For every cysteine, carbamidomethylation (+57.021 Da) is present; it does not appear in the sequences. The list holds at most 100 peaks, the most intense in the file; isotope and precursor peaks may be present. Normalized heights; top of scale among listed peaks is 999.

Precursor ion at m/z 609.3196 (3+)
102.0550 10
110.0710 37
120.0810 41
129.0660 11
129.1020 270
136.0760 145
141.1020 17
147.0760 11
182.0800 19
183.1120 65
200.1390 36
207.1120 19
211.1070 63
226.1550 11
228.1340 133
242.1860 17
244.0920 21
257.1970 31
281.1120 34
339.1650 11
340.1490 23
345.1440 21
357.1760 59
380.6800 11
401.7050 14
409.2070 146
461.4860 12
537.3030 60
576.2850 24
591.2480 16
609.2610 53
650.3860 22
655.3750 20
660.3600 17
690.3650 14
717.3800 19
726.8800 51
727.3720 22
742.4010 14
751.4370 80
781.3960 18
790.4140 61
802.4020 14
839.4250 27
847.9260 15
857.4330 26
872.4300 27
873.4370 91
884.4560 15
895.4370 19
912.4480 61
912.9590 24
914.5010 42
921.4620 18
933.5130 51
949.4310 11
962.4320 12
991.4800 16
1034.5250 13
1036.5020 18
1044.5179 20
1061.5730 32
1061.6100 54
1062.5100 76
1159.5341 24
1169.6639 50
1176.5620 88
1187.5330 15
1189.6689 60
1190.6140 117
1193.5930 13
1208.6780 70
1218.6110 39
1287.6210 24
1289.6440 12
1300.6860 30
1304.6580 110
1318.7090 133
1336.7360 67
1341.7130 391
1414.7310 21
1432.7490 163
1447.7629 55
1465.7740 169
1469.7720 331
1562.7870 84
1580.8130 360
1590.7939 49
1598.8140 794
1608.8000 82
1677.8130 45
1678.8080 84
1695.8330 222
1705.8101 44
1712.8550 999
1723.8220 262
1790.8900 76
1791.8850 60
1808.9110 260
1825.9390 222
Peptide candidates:
  LNEQGDRVYTLKKFD | confident, 99%
Precursor error: -0.0 ppm
Matched intensity: 57%
Neutral mass: 1824.937 Da
Peak assignments: y2 (281.1120), y3 (409.2070), y4 (537.3030), y5 (650.3860), y6 (751.4370), y7 (914.5010), y9 (1169.6639), y11 (1341.7130), y12 (1469.7720), y13 (1598.8140), y14 (1712.8550), b2 (228.1340), b3 (357.1760), b8 (912.4480), b10 (1176.5620), b11 (1289.6440), y12-NH3²⁺ (726.8800), y13-H2O (1580.8130), y14-NH3 (1695.8330), y14-H2O²⁺ (847.9260), b2-NH3 (211.1070), b3-H2O (339.1650), b3-NH3 (340.1490), b10-NH3 (1159.5341), a2 (200.1390), a8 (884.4560), precursor (1825.9390), int LK (242.1860), int NE (244.0920), int KK (257.1970), imm(E) (102.0550), imm(F) (120.0810), imm(Y) (136.0760)

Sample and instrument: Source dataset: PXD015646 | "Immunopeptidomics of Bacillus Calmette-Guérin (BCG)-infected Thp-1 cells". The study looks for mycobacterial peptides presented by HLA molecules on THP-1 macrophages infected with BCG, to find new tuberculosis vaccine antigens. HLA class I (W6/32) peptides were eluted from infected cells under several conditions (live or heat-killed BCG, with or without IFN-gamma plus anti-IL10, harvested at 1 or 7 days). Each sample was split into two HPLC fraction pools. Recorded for this sample: organism: Homo sapiens infected with Mycobacterium bovis BCG; strain: THP-1; material: macrophage-like cells (PMA-differentiated); treatment: infection with BCG-GFP; extract: HLA class I-bound peptides (W6/32 immunoprecipitation); fraction: pooled even HPLC fractions. The spectra come from peptides that were not subjected to protease digestion. What were the spectra measured on? Orbitrap Fusion Lumos.